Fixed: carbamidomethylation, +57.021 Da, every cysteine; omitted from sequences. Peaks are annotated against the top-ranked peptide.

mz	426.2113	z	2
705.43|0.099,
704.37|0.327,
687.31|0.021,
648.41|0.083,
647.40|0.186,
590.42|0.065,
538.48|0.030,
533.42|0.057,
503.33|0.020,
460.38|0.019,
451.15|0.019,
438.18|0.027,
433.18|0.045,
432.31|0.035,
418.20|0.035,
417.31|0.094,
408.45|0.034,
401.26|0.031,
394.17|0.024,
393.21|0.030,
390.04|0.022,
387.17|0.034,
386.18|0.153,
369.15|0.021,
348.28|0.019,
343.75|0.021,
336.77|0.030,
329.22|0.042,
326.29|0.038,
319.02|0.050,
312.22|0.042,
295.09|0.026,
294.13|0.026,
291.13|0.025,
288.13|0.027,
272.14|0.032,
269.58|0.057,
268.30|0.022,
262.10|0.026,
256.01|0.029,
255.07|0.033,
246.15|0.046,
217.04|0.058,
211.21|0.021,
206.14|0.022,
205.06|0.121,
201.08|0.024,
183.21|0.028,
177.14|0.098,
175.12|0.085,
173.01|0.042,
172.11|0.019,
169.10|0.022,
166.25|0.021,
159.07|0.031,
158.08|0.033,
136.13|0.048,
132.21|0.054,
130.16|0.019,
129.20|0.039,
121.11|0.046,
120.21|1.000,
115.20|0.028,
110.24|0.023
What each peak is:
mz,ion
158.08,y1-NH3
175.12,y1
177.14,a2
205.06,b2
262.10,b3
272.14,y2
312.22,y3-NH3
319.02,b4
329.22,y3
386.18,y4
387.17,y4 iso1
417.31,parent-H2O++
533.42,y5
590.42,y6
647.40,y7
648.41,y7 iso1
687.31,y8-NH3
704.37,y8
705.43,y8 iso1
Peptide: FGGGFGGPR
Assignment confidence: 0.99
Modified residues: none
Chemical formula: C39H54N12O10
Calculated mass: 850.4086 Da
Error: -0.6 ppm
Intensity explained: 41%
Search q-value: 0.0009
Protein match: Sulfur globule protein (TK0001_3629, A0A2N9ASA0)
Species: Methylorubrum extorquens
Order not shown by the fragments: none

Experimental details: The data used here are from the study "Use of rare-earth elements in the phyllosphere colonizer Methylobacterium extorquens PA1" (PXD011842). Species: Methylorubrum extorquens PA1. Conditions of this sample: strain: PA1; material: bacterial cells; setting: in planta (Arabidopsis thaliana phyllosphere). The protease used was trypsin. MS instrument: Orbitrap Fusion | fragmentation: HCD. MS2 resolution: low (0.5 m/z tolerance).